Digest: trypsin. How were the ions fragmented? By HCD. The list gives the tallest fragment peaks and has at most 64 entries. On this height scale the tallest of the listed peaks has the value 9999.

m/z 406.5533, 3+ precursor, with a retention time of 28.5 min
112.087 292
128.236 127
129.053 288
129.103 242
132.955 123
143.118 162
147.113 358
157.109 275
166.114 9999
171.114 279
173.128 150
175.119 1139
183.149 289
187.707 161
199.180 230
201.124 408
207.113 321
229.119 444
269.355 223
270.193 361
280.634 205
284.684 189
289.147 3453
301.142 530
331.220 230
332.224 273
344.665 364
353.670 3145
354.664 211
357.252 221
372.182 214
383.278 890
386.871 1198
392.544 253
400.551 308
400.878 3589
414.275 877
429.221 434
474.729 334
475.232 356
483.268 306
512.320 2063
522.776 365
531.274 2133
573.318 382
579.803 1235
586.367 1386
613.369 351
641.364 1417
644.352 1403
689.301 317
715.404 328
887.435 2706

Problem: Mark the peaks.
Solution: 112.087 (imm(R-NH3)), 157.109 (y1-H2O), 166.114 (y2^2), 175.119 (y1), 270.193 (b2), 280.634 (y4-NH3^2), 289.147 (y4^2), 331.220 (y2), 344.665 (y5-H2O^2), 353.670 (y5^2), 383.278 (b3), 400.551 (precursor-H2O^3), 400.878 (precursor-NH3^3), 429.221 (y3-NH3), 474.729 (y7^2), 475.232 (y7^2+i), 512.320 (b4), 531.274 (y8^2), 613.369 (a5), 641.364 (b5), 689.301 (y5-NH3), 887.435 (b7)

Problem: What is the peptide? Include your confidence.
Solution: RIIEEMDRR
Estimated confidence: 99%